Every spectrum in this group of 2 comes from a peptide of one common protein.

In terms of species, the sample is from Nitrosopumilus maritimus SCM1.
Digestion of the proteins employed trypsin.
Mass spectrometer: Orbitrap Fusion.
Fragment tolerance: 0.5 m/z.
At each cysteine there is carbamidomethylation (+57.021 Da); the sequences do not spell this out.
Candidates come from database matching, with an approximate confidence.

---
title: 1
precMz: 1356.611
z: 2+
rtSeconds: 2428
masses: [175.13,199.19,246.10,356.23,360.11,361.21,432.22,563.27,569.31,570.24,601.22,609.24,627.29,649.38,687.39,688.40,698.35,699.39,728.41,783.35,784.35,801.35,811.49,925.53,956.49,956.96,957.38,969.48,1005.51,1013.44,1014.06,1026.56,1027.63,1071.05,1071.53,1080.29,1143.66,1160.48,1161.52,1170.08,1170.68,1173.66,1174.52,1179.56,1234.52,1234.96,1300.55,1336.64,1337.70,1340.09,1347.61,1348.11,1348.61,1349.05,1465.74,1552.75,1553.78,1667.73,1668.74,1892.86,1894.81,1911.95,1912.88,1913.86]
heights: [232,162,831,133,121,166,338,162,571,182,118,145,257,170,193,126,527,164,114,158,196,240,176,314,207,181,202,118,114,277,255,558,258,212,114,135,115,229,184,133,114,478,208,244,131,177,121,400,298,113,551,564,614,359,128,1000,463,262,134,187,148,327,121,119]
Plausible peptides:
#1 ILETDDNPFDSEYFTNIEHADAR (secure)
Ion assignments: 175.13 -> y1; 246.10 -> y2; 361.21 -> y3; 432.22 -> y4; 569.31 -> y5; 698.35 -> y6; 811.49 -> y7; 925.53 -> y8; 1026.56 -> y9; 1173.66 -> y10; 1336.64 -> y11; 1465.74 -> y12; 1552.75 -> y13; 1667.73 -> y14; 1911.95 -> y16; 956.49 -> y16++; 1013.44 -> y17++; 1071.05 -> y18++; 1300.55 -> y22++; 356.23 -> b3; 687.39 -> b6; 801.35 -> b7; 1160.48 -> b10; 1894.81 -> y16-NH3; 1170.08 -> y20-H2O++; 783.35 -> b7-H2O; 784.35 -> b7-NH3; 199.19 -> a2; 1234.52 -> y21-H2O++ or b21++; 1347.61 -> prec-H2O++; 570.24 -> y5 iso1; 699.39 -> y6 iso1; 1027.63 -> y9 iso1; 1161.52 -> b10 iso1; 1174.52 -> y10 iso1; 1337.70 -> y11 iso1; 1553.78 -> y13 iso1; 1912.88 -> y16 iso1

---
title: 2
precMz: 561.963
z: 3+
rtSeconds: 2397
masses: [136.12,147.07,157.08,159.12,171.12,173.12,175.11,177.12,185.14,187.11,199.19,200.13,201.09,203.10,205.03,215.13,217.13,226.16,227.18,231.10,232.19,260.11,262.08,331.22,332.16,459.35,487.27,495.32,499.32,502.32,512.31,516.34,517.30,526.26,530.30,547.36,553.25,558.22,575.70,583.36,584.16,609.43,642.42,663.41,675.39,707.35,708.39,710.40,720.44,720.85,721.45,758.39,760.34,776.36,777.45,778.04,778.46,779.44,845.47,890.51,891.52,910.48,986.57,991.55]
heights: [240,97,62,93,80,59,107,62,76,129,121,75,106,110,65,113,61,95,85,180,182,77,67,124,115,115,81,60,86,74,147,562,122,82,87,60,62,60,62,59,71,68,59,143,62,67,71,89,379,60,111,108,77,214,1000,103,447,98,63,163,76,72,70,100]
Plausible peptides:
#1 TEVSLYTLGGFGQVGR (secure)
Ion assignments: 175.11 -> y1; 232.19 -> y2; 331.22 -> y3; 459.35 -> y4; 516.34 -> y5; 663.41 -> y6; 720.44 -> y7; 777.45 -> y8; 890.51 -> y9; 991.55 -> y10; 231.10 -> b2; 530.30 -> b5; 215.13 -> y2-NH3; 499.32 -> y5-NH3; 487.27 -> y10-H2O++; 512.31 -> b5-H2O; 675.39 -> b6-H2O; 776.36 -> b7-H2O; 203.10 -> a2; 136.12 -> immonium Y; 517.30 -> y5 iso1; 891.52 -> y9 iso1

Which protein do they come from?
Transcription termination factor FttA (fttA, A9A2U6).

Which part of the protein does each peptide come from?
TEVSLYTLGGFGQVGR (187-202), ILETDDNPFDSEYFTNIEHADAR (479-501).

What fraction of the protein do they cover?
Coverage by residue: 39 of 646 (6%).